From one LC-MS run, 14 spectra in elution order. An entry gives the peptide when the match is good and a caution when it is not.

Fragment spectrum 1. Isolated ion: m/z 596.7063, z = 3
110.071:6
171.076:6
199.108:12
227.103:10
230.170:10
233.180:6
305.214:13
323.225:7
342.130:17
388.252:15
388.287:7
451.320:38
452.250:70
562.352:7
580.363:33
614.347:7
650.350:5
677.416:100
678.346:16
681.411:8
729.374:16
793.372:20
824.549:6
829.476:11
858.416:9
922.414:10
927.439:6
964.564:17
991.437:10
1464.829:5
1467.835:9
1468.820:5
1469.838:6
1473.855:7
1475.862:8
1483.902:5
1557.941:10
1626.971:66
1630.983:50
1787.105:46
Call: (+304.21)-SK(+304.21)PSVTEK(+304.21)
Estimated confidence: firm
Ions assigned: y(1) +K(+304.21) at 451.320; y(2) +E at 580.363; y(3) +T at 681.411; y(6) +PSV at 964.564; b(2) +(+304.21)-SK(+304.21) at 824.549; y(2)-H2O at 562.352; whole tag at 305.214

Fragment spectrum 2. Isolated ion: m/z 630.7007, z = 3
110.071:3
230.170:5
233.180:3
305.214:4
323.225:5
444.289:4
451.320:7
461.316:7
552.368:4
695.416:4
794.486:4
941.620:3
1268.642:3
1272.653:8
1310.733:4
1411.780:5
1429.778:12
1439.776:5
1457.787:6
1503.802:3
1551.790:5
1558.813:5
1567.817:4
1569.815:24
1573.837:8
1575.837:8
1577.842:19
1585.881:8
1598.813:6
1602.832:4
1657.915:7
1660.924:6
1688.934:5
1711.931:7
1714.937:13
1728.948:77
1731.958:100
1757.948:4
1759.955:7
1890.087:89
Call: (+304.21)-RPPGVLH(+15.99)C(+57.02)TTK(+304.21)
Estimated confidence: speculative
Ions assigned: y(1) +K(+304.21) at 451.320; y(2) +T at 552.368; y(10) at 1429.778; b(1) +(+304.21)-R at 461.316; b(10) at 1439.776; y(10)-H2O at 1411.780; b(4)-NH3 at 695.416; b(5)-NH3 at 794.486; prec at 1890.087; imm. H at 110.071; whole tag at 305.214

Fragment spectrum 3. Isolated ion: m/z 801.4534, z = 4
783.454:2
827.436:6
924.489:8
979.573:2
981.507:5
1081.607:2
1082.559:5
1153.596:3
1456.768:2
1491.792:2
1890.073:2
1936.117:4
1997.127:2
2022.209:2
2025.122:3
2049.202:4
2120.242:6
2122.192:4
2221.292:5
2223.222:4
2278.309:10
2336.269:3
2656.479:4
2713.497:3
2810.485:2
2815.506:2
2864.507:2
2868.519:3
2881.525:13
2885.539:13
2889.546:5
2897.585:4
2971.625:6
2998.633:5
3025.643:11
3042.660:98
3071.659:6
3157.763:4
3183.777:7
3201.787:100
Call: (+304.21)-K(+304.21)SSADSTSARPSQIPTPVGSSTK(+304.21) at M+1
Estimated confidence: tentative
Ions assigned: y(5) at 783.454; y(7) +PV at 979.573; b(14) at 2025.122; b(15) +P at 2122.192; b(16) +T at 2223.222; a(14) at 1997.127; prec at 3201.787

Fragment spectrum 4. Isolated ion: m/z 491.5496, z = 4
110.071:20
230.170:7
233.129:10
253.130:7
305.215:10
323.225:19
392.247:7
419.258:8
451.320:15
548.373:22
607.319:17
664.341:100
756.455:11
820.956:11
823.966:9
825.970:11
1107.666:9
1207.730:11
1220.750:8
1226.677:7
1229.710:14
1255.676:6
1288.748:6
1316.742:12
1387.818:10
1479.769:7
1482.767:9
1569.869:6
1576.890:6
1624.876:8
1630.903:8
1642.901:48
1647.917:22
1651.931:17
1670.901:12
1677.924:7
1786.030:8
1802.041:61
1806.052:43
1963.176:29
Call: (+304.21)-K(+304.21)NIQDSVPK(+304.21) + a sodium ion in place of a proton (+21.982 Da) (site open)
Estimated confidence: tentative
Ions assigned: y(1) +K(+304.21) at 451.320; y(2) +P at 548.373; y(8) at 1226.677; b(5) at 1229.710; b(6) +S at 1316.742; a(6) at 1288.748; prec at 1963.176; whole tag at 305.215

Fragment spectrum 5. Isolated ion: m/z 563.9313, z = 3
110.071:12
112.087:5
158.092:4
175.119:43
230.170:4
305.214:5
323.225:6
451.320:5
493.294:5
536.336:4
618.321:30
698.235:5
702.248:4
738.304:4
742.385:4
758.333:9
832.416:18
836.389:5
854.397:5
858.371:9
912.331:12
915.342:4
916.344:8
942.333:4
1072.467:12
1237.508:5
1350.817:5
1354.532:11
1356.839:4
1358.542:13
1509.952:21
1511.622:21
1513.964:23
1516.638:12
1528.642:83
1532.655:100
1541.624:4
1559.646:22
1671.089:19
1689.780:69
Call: (+304.21)-MNNGDVDLTNDR with a sodium ion in place of a proton (+21.982 Da); the site is not settled
Estimated confidence: tentative
Ions assigned: y(1) +R at 175.119; y(5) at 618.321; y(7) +VD at 832.416; b(5) at 858.371; b(7) +VD at 1072.467; y(1)-NH3 at 158.092; y(11)-NH3 at 1237.508; prec at 1689.780; imm. R-NH3 at 112.087; whole tag at 305.214

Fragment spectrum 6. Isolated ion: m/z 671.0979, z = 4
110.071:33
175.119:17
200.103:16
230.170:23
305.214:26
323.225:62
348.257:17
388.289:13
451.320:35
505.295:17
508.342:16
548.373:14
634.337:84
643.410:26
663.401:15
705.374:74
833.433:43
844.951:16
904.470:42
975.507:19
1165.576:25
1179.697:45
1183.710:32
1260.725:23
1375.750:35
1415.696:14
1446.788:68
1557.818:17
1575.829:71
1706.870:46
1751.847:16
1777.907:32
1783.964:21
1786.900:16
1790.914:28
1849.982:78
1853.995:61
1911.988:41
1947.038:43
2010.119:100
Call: (+304.21)-EAEAQAAMEAN(-17.03)SEGSLTRPK(+304.21)
Estimated confidence: fair
Ions assigned: y(1) +K(+304.21) at 451.320; y(2) +P at 548.373; y(10) at 1375.750; y(11) +A at 1446.788; y(12) +E at 1575.829; y(13) +M at 1706.870; y(14) +A at 1777.907; b(2) +(+304.21)-EA at 505.295; b(3) +E at 634.337; b(4) +A at 705.374; b(5) +Q at 833.433; b(6) +A at 904.470; b(7) +A at 975.507; y(9)-H2O at 1260.725; y(12)-H2O at 1557.818; AQ internal at 200.103; whole tag at 305.214

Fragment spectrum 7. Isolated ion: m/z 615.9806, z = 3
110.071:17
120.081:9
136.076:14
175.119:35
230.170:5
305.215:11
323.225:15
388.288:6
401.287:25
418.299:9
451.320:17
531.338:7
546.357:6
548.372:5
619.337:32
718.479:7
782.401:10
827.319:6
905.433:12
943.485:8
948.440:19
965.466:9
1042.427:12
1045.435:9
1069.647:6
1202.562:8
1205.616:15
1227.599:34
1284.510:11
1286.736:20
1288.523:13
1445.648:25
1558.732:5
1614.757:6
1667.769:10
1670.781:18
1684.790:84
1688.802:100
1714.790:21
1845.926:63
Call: unknown

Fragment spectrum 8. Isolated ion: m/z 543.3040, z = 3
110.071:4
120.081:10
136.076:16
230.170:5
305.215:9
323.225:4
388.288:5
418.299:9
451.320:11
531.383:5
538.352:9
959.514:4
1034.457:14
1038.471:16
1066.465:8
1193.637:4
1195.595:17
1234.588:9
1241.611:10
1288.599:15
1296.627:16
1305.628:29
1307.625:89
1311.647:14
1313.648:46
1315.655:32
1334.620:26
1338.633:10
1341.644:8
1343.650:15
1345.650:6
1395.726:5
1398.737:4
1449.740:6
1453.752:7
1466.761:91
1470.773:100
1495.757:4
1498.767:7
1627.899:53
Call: (+304.21)-LINYEMSK(+304.21) with a sodium ion in place of a proton (+21.982 Da); the site is not settled
Estimated confidence: tentative
Ions assigned: y(1) +K(+304.21) at 451.320; y(2) +S at 538.352; b(1) +(+304.21)-L at 418.299; b(2) +I at 531.383; b(5) +NYE(+21.98) at 959.514; prec at 1627.899; imm. Y at 136.076; whole tag at 305.215

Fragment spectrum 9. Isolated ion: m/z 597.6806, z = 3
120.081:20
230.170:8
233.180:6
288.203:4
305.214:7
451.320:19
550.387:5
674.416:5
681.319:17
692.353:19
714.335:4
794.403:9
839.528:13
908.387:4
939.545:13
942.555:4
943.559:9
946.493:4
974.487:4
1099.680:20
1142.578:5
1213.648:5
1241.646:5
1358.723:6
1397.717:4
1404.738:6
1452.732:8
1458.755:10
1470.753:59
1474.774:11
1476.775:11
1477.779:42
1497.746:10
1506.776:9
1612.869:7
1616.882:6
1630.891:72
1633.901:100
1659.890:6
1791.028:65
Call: (+304.21)-NASDLFPAVVK(+304.21), carrying a sodium ion in place of a proton (+21.982 Da) at an undetermined site
Estimated confidence: tentative
Ions assigned: y(1) +K(+304.21) at 451.320; y(2) +V at 550.387; b(4) at 714.335; b(6) +LF at 974.487; b(8) +PA at 1142.578; b(9) +V at 1241.646; a(6) at 946.493; a(9) at 1213.648; prec at 1791.028; imm. F at 120.081; whole tag at 305.214

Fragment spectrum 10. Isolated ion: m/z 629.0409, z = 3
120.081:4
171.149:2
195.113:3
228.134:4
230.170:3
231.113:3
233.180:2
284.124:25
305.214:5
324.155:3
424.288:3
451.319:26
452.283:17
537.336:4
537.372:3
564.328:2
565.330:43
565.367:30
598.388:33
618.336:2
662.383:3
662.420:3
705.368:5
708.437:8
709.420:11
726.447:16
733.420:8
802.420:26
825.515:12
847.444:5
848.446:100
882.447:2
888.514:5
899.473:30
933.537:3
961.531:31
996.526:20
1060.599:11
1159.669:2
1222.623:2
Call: (+304.21)-PYPADIVVQFK(+304.21)
Estimated confidence: firm
Ions assigned: y(1) +K(+304.21) at 451.319; y(2) +F at 598.388; y(3) +Q at 726.447; y(4) +V at 825.515; b(2) +(+304.21)-PY at 565.330; b(3) +P at 662.383; b(4) +A at 733.420; b(5) +D at 848.446; b(6) +I at 961.531; b(7) +V at 1060.599; b(8) +V at 1159.669; y(3)-H2O at 708.437; y(3)-NH3 at 709.420; a(2) at 537.336; a(6) at 933.537; VQ internal at 228.134; PAD internal at 284.124; imm. F at 120.081; whole tag at 305.214

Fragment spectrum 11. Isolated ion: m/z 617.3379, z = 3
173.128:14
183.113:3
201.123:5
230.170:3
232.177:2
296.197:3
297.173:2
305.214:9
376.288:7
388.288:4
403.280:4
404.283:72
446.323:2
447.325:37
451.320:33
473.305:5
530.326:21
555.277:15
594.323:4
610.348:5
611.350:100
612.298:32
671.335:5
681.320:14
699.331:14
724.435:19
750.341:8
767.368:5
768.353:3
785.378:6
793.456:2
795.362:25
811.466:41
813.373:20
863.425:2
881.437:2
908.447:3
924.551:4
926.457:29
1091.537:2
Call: (+304.21)-VC(+47.98)GSNLLSIC(+57.02)K(+304.21)
Estimated confidence: good
Ions assigned: y(1) +K(+304.21) at 451.320; y(2) +C(+57.02) at 611.350; y(3) +I at 724.435; y(4) +S at 811.466; y(5) +L at 924.551; b(1) +(+304.21)-V at 404.283; b(2) +C(+47.98) at 555.277; b(3) +G at 612.298; b(4) +S at 699.331; b(5) +N at 813.373; b(6) +L at 926.457; y(2)-NH3 at 594.323; y(4)-H2O at 793.456; b(4)-H2O at 681.320; b(5)-H2O at 795.362; b(6)-H2O at 908.447; a(1) at 376.288; a(4) at 671.335; a(5) at 785.378; LS-CO internal at 173.128; LS-H2O internal at 183.113; LS internal at 201.123; whole tag at 305.214

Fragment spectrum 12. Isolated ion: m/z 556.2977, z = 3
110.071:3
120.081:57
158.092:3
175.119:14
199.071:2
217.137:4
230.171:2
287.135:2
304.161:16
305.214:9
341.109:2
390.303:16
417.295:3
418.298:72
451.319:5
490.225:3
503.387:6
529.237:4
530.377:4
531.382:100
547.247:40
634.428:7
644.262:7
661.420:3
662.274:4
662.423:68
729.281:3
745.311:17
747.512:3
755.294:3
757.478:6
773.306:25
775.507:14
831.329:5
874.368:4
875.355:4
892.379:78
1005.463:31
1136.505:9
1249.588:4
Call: (+304.21)-IIMLFT(-18.01)DGGEER
Estimated confidence: good
Runners-up: (+304.21)-IIMLFTD(-18.01)GGEER, speculative
Localization is not certain.
Ions assigned, assuming the first: y(1) +R at 175.119; y(2) +E at 304.161; y(4) +GE at 490.225; y(5) +G at 547.247; y(6) +D at 662.274; y(7) +T(-18.01) at 745.311; y(8) +F at 892.379; y(9) +L at 1005.463; y(10) +M at 1136.505; y(11) +I at 1249.588; b(1) +(+304.21)-I at 418.298; b(2) +I at 531.382; b(3) +M at 662.423; b(4) +L at 775.507; y(1)-NH3 at 158.092; y(2)-NH3 at 287.135; y(5)-H2O at 529.237; y(6)-H2O at 644.262; y(8)-H2O at 874.368; y(8)-NH3 at 875.355; a(1) at 390.303; a(2) at 503.387; a(3) at 634.428; a(4) at 747.512; T(-18.01)D internal at 199.071; imm. F at 120.081; whole tag at 305.214

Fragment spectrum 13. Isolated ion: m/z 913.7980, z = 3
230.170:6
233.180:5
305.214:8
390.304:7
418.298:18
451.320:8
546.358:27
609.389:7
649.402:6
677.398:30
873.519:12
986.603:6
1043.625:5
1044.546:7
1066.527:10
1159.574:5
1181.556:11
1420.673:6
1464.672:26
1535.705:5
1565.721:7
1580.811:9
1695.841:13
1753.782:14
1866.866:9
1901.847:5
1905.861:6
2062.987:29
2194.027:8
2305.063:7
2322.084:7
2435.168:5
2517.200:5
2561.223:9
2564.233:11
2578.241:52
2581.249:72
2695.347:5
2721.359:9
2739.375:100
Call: (+304.21)-LQMPVLGMTPADDFC(+57.02)QGTK(+304.21) with a sodium ion in place of a proton (+21.982 Da) (unlocalised)
Estimated confidence: good
Ions assigned: y(1) +K(+304.21) at 451.320; y(3) +GT at 609.389; y(6) +FC(+57.02)Q at 1044.546; y(7) +D at 1159.574; y(10) +PAD(+21.98) at 1464.672; y(11) +T at 1565.721; y(13) +GM at 1753.782; y(14) +L at 1866.866; y(16) +PV at 2062.987; y(17) +M at 2194.027; y(18) +Q at 2322.084; b(1) +(+304.21)-L at 418.298; b(2) +Q at 546.358; b(3) +M at 677.398; b(5) +PV at 873.519; b(6) +L at 986.603; b(7) +G at 1043.625; b(12) at 1580.811; b(13) +D at 1695.841; y(18)-NH3 at 2305.063; a(1) at 390.304; a(3) at 649.402; prec at 2739.375; whole tag at 305.214

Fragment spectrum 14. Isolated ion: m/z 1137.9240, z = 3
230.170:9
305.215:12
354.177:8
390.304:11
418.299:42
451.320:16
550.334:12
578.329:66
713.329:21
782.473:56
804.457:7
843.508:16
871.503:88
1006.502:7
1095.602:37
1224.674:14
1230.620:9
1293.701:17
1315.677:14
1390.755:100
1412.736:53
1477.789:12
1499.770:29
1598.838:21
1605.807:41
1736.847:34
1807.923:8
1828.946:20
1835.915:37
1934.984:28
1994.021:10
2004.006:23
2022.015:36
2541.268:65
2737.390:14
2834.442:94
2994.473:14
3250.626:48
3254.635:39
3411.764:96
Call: (+304.21)-LC(+57.02)PPVPGQALMDMVVSPPTPSEPSFK(+304.21) and a sodium ion in place of a proton (+21.982 Da), position not fixed by the fragments
Estimated confidence: good
Ions assigned: y(1) +K(+304.21) at 451.320; y(4) +PSF at 782.473; y(7) +PSE at 1095.602; y(9) +PT at 1293.701; y(10) +P at 1390.755; y(11) +S at 1477.789; y(21) at 2541.268; y(23) +PV at 2737.390; y(24) +P at 2834.442; y(25) +C(+57.02) at 2994.473; b(1) +(+304.21)-L at 418.299; b(2) +C(+57.02) at 578.329; b(5) +PPV at 871.503; b(9) at 1224.674; b(12) +LMD(+21.98) at 1605.807; b(13) +M at 1736.847; b(14) +V at 1835.915; b(15) +V at 1934.984; b(16) +S at 2022.015; b(16)-H2O at 2004.006; a(1) at 390.304; a(2) at 550.334; a(5) at 843.508; a(14) at 1807.923; a(16) at 1994.021; prec at 3411.764; PGQA internal at 354.177; whole tag at 305.215

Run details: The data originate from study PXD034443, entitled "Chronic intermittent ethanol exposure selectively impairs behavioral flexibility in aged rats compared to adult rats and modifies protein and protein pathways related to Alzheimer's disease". The biological source of the sample is Rattus norvegicus. Recorded for this sample: material: hippocampus; time: aged (70 weeks old at start); tmt mix: ethanol gavage and water gavage rats; fraction: 12. Cleaved with trypsin. Mass spectrometer: Q Exactive HF.